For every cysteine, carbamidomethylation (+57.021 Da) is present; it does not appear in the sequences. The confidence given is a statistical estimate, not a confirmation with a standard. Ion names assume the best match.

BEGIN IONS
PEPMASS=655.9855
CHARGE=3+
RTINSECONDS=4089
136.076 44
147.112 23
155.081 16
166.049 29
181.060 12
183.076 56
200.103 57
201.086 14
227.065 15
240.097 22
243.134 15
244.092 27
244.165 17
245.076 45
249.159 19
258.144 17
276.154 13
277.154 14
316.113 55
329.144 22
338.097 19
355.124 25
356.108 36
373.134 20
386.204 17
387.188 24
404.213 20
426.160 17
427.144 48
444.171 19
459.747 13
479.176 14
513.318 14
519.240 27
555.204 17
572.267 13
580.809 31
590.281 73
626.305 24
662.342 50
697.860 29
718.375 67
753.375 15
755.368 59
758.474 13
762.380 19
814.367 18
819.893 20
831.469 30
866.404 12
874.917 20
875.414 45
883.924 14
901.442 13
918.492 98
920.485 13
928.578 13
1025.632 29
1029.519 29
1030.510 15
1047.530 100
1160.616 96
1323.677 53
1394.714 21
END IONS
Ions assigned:
| m/z | ion |
|---|---|
| 147.112 | y1 +K |
| 276.154 | y2 +E |
| 404.213 | y3 +Q |
| 519.240 | y4 +D |
| 590.281 | y5 +A |
| 718.375 | y6 +K |
| 918.492 | y8 +SL |
| 459.747 | y8++ |
| 1047.530 | y9 +E |
| 1160.616 | y10 +L |
| 580.809 | y10++ |
| 1323.677 | y11 +Y |
| 662.342 | y11++ |
| 1394.714 | y12 +A |
| 697.860 | y12++ |
| 762.380 | y13++ +E |
| 819.893 | y14++ +D |
| 883.924 | y15++ +Q |
| 200.103 | b2 +AQ |
| 258.144 | y2-H2O |
| 386.204 | y3-H2O |
| 387.188 | y3-NH3 |
| 572.267 | y5-H2O |
| 1029.519 | y9-H2O |
| 1030.510 | y9-NH3 |
| 753.375 | y13-H2O++ |
| 874.917 | y15-H2O++ |
| 875.414 | y15-NH3++ |
| 183.076 | b2-NH3 |
| 426.160 | b4-NH3 |
| 555.204 | b5-NH3 |
| 201.086 | int EA |
| 227.065 | int DE-H2O |
| 243.134 | int LE |
| 244.092 | int QD |
| 245.076 | int DE |
| 249.159 | int YL-CO |
| 277.154 | int YL |
| 316.113 | int DEA |
| 355.124 | int QDE-H2O |
| 373.134 | int QDE |
| 444.171 | int QDEA |
| 479.176 | int DEAY |
| 136.076 | immonium Y |
Best match: AQQDEAYLESLKADQEK, probability 0.99
PTMs: none
Chemical formula: C83H132N22O33
Calculated monoisotopic mass: 1964.9327 Da
Precursor error: +1.0 ppm
Intensity explained: 76%
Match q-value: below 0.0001

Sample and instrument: The origin of the sample is Mytilus edulis. The sample: material: digestive gland mitochondria; extract: phosphoprotein enrichment; treatment: hypoxia-reoxygenation (10 min anoxia, 15 min reoxygenation). Enzymatic digestion was performed using trypsin. Tandem mass spectra were obtained on Q Exactive.